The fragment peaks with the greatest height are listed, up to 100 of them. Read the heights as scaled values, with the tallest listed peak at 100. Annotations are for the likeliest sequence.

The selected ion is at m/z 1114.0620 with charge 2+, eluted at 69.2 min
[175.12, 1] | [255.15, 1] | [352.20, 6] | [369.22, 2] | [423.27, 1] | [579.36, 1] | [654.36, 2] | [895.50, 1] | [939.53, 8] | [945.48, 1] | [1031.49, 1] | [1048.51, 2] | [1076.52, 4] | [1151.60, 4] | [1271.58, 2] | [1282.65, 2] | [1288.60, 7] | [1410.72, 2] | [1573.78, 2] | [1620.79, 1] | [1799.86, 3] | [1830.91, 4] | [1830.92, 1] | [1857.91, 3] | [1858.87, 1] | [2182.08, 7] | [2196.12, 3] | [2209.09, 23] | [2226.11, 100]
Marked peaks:
mz,ion
175.12,y1
369.22,y3
579.36,y5
939.53,y9
1151.60,y11
1282.65,y12
1410.72,y13
1573.78,y14
1799.86,y16
654.36,b6
945.48,b8
1076.52,b9
1288.60,b11
255.15,y2-17
352.20,y3-17
1271.58,b11-17
Top hit: RLASPEYQMPDSTTAPLPPR, 0.90
Modifications: none
Calculated mass: 2226.1103 Da
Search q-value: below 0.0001
Precursor neutral mass: 2226.109 Da

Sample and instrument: Sample details: organism: Cuerna striata; material: spermatostyles (pooled from several males); extract: SDS-PAGE gel slice, in-gel tryptic digest; fraction: gel slice 2. Enzymatic digestion was performed using trypsin. Tandem mass spectra were obtained on Orbitrap Fusion Lumos.